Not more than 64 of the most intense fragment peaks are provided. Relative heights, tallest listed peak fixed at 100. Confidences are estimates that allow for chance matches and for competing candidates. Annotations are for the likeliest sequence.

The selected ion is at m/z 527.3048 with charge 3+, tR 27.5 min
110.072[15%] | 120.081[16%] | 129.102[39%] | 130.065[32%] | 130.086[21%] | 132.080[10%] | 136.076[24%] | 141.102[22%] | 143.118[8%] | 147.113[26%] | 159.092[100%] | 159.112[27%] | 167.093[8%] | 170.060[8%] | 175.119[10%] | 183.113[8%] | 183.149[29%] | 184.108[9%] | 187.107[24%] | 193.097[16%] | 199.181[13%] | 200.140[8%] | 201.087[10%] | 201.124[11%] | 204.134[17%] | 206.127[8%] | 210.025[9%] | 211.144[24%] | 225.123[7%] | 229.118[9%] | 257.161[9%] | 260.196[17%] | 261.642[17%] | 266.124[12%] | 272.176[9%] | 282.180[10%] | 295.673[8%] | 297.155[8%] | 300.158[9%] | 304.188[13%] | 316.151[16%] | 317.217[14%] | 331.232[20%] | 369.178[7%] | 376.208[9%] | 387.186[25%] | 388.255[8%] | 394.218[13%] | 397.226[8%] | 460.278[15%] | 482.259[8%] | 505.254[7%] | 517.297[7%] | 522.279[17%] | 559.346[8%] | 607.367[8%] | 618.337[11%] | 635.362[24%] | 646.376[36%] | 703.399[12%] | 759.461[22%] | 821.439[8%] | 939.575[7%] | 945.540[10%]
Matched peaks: 147.11 is y1; 260.20 is y2; 331.23 is y3; 460.28 is y4; 559.35 is y5; 646.38 is y6; 759.46 is y7; 945.54 is y8; 257.16 is b2; 394.22 is b3; 522.28 is b4; 261.64 is b4++; 635.36 is b5; 821.44 is b6; 129.10 is y1-H2O; 130.09 is y1-NH3; 120.08 is b2-H2O++; 376.21 is b3-H2O; 505.25 is b4-NH3; 618.34 is b5-NH3; 607.37 is a5; 159.11 is int SV-CO; 183.11 is int LS-H2O; 187.11 is int SV; 201.09 is int EA; 201.12 is int LS; 229.12 is int VE; 266.12 is int HQ; 316.15 is int SVE; 387.19 is int SVEA; 110.07 is immonium H; 159.09 is immonium W
Candidate sequences:
* (cam)-KAHQLWLSVEALK (confidence 45%)
* KAH(cam)QLWLSVEALK (confidence 25%)
The site of the modification is ambiguous.
Precursor neutral mass: 1578.893 Da

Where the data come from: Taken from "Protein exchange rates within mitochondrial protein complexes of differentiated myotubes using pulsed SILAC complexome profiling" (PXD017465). The biological source of the sample is Mus musculus. Conditions of this sample: strain: C2C12; material: differentiated myotubes, mitochondrial fraction; treatment: pulsed SILAC heavy arginine and lysine; time: 6 hours labelling. Cleavage enzyme: trypsin. Instrument used: Q Exactive. Fragmentation used: HCD.